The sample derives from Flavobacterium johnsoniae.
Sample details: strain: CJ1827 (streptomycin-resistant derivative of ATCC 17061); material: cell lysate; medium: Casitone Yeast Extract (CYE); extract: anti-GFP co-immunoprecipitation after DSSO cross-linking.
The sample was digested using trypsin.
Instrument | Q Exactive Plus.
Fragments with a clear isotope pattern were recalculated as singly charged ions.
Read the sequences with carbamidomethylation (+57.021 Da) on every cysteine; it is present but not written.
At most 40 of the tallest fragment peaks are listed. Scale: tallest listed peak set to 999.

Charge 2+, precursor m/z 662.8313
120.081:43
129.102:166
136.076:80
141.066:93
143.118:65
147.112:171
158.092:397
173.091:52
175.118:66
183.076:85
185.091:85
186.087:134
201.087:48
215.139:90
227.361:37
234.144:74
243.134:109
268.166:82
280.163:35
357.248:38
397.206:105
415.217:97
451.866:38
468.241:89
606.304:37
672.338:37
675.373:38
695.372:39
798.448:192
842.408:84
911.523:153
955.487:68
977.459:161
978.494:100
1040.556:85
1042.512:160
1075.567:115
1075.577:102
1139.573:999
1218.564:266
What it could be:
1) NAPSLM[+15.9949]NIAYSK (99%)
Modifications: oxidation on M6
Calculated monoisotopic mass: 1323.6493 Da
Precursor error: -0.9 ppm
Intensity explained: 57%
Protein: Methylamine utilization protein MauG (SAMN05444388_10944, A0A1M5RXI6)
Location: 128-139
Organism: Flavobacterium johnsoniae
Measured neutral mass: 1323.648 Da
Stretches of unproven order: N1-A2, N7-I8
Peaks accounted for:
120.081:43 = unassigned
129.102:166 = y1-18
136.076:80 = imm. Y
141.066:93 = unassigned
143.118:65 = unassigned
147.112:171 = y1
158.092:397 = a2
173.091:52 = unassigned
175.118:66 = unassigned
183.076:85 = unassigned
185.091:85 = int PS
186.087:134 = b2
201.087:48 = unassigned
215.139:90 = unassigned
227.361:37 = unassigned
234.144:74 = y2
243.134:109 = unassigned
268.166:82 = unassigned
280.163:35 = unassigned
357.248:38 = unassigned
397.206:105 = y3
415.217:97 = unassigned
451.866:38 = unassigned
468.241:89 = y4
606.304:37 = unassigned
672.338:37 = int PSLM[+15.9949]NI
675.373:38 = unassigned
695.372:39 = y6
798.448:192 = unassigned
842.408:84 = y7
911.523:153 = unassigned
955.487:68 = y8
977.459:161 = unassigned
978.494:100 = unassigned
1040.556:85 = unassigned
1042.512:160 = y9
1075.567:115 = unassigned
1075.577:102 = y10-64
1139.573:999 = y10
1218.564:266 = unassigned